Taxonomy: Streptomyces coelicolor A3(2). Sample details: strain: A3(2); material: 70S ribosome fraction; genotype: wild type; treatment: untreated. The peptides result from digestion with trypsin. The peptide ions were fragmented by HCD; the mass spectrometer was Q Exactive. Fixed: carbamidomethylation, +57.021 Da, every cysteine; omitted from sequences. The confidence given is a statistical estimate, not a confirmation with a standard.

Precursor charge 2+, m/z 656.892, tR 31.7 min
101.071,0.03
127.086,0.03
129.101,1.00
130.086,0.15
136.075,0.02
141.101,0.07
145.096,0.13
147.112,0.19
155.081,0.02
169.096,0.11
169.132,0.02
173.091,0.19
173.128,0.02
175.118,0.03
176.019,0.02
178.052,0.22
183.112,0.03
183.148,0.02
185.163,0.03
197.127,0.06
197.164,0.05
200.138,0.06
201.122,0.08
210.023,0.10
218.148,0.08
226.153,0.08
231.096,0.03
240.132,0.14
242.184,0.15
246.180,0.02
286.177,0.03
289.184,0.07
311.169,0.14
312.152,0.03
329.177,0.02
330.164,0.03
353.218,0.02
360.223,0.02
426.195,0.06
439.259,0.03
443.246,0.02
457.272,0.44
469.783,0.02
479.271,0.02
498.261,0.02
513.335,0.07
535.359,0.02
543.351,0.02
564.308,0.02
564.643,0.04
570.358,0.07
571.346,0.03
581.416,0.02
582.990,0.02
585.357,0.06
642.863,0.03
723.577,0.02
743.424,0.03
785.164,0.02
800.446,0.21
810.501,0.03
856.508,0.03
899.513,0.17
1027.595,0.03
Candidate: TAIKVTEIPAAAK
Chance of being right: 99%
Chemical formula: C59H105N15O18; Calculated mass: 1311.7762 Da; Intensity explained: 67%; Bonds covered: 10 of 12; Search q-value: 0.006; Protein: Large ribosomal subunit protein bL21 (rplU, Q9L1I0); Position in protein: 94-106; Taxon: Streptomyces coelicolor; Specificity: one end was not made by the enzyme
Assignments: 129.10 y1-H2O | 457.27 y5 | 800.45 y8 | 147.11 y1 | 173.09 b2 | 899.51 y9 | 130.09 y1-NH3 | 240.13 int PAA | 311.17 int PAAA | 145.10 a2 | 201.12 y2-NH3 | 218.15 y2 | 289.18 y3 | 513.34 b5 | 570.36 y6 | 200.14 y2-H2O | 330.16 int VTE | 743.42 b7 | 856.51 b8 | 312.15 int VTE-H2O | 286.18 b3 | 155.08 b2-H2O | 360.22 y4 | 443.25 int VTEI | 353.22 int IPAA